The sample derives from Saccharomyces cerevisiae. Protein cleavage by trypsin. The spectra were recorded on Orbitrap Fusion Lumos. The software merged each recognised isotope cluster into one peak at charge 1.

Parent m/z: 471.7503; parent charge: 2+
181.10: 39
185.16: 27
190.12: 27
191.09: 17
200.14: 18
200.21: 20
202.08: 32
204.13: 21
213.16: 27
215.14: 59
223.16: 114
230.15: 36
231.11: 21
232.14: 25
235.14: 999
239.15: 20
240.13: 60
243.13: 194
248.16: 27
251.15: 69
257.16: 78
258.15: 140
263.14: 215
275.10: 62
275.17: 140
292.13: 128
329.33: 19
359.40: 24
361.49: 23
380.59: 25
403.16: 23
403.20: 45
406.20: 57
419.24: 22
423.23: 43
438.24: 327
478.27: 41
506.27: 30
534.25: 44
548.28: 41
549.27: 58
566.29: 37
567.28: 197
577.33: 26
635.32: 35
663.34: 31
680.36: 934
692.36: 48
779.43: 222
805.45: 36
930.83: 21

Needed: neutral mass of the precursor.
(m/z − 1.00728) × 2 = 941.486 Da.

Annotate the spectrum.
VL-CO internal (185.16); VL internal (213.16); LE-CO internal (215.14); a2 (235.14); LE internal (243.13); y2-H2O (257.16); y2-NH3 (258.15); b2 (263.14); y2 (275.17); YQ internal (292.13); LEY internal (406.20); y3 (438.24); LEYQ internal (534.25); y4-H2O (549.27); y4 (567.28); y5-NH3 (663.34); y5 (680.36); y6 (779.43)

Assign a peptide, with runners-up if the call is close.
YVLEYQK
Assignment confidence: secure
Alternatives: n/a

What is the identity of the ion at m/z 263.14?
Ion: b2. m/z: 263.14. Corresponds to the first 2 residues (YV), charge 1+.

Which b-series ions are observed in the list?
b2.